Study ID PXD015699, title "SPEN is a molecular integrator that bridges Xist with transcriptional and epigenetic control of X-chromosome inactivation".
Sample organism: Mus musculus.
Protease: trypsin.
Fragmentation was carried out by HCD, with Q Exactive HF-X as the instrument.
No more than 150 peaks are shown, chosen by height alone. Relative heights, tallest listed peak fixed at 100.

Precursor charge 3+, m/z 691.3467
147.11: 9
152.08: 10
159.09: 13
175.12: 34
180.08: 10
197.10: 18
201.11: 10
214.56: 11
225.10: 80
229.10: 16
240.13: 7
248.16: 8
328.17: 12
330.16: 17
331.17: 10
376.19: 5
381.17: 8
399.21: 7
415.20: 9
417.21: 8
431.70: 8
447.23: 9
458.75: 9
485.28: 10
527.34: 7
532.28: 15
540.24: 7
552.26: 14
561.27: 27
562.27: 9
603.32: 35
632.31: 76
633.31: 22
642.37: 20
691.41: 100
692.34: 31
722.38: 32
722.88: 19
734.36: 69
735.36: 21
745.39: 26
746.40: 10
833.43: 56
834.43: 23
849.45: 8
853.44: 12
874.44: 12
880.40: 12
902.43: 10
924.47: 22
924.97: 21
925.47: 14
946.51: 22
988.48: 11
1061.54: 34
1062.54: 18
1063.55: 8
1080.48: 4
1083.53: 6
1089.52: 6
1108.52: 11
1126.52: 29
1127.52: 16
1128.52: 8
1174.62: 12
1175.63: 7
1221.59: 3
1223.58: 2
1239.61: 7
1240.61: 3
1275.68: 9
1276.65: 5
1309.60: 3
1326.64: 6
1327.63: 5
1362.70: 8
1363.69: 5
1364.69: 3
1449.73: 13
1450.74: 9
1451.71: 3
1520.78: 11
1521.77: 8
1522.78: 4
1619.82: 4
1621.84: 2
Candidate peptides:
* HSPMVASSTLDIVMANKDR (almost certain)
Modifications: none | Formula: C86H146N26O29S2 | Calculated monoisotopic mass: 2071.0190 Da | Precursor mass error: -0.4 ppm | Bond coverage: 13 of 18 | Observed mass: 2071.018 Da
Annotation: 175.12 y1, 197.10 a2, 201.11 internal-PM-CO, 225.10 b2, 229.10 internal-PM, 328.17 internal-PMV, 330.16 internal-TLD, 399.21 internal-PMVA, 417.21 y7++, 532.28 y4, 552.26 b5, 603.32 y5, 734.36 y6, 735.36 y6 isotope, 833.43 y7, 834.43 y7 isotope, 880.40 b9-H2O, 924.47 y17++, 924.97 y17++ isotope, 925.47 y17++ 2nd isotope, 946.51 y8, 1061.54 y9, 1062.54 y9 isotope, 1063.55 y9 2nd isotope, 1108.52 b11-H2O, 1126.52 b11, 1127.52 b11 isotope, 1128.52 b11 2nd isotope, 1174.62 y10, 1175.63 y10 isotope, 1221.59 b12-H2O, 1239.61 b12, 1240.61 b12 isotope, 1275.68 y11, 1362.70 y12, 1449.73 y13, 1450.74 y13 isotope, 1451.71 b14-H2O, 1520.78 y14